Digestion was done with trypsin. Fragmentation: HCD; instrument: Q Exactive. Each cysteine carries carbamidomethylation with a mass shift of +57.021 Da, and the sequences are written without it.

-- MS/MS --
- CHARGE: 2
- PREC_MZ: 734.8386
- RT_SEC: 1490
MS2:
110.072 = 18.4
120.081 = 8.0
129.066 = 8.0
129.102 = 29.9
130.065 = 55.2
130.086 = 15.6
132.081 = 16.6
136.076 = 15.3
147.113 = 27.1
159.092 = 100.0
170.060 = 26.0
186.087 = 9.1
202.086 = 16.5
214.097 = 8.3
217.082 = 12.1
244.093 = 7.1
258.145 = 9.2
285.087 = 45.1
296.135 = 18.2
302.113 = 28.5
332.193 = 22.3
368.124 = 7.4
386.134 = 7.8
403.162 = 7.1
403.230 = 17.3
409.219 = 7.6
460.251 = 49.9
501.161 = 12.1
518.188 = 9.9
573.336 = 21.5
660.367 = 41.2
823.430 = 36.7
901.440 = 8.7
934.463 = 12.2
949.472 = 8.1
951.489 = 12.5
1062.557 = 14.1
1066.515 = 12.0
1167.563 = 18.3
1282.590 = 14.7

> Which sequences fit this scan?
1. WDTDQYSLGAGQK | 99%

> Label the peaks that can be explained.
147.113 = y1; 332.193 = y3; 403.230 = y4; 460.251 = y5; 573.336 = y6; 660.367 = y7; 823.430 = y8; 951.489 = y9; 1066.515 = y10; 1167.563 = y11; 1282.590 = y12; 302.113 = b2; 403.162 = b3; 518.188 = b4; 129.102 = y1-H2O; 130.086 = y1-NH3; 258.145 = y2-NH3; 934.463 = y9-NH3; 129.066 = int. GA; 186.087 = int. GQ; 217.082 = int. DT; 244.093 = int. DQ; 136.076 = Imm-Y; 159.092 = Imm-W

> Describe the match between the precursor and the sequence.
Theory gives m/z 734.8388; the error is then -0.3 ppm.

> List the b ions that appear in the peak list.
b2, b3 and b4.

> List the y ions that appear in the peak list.
y1, y3, y4, y5, y6, y7, y8, y9, y10, y11 and y12.

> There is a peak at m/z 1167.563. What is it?
The peak at m/z 1167.563 is y11: the last 11 residues (TDQYSLGAGQK), charge 1+.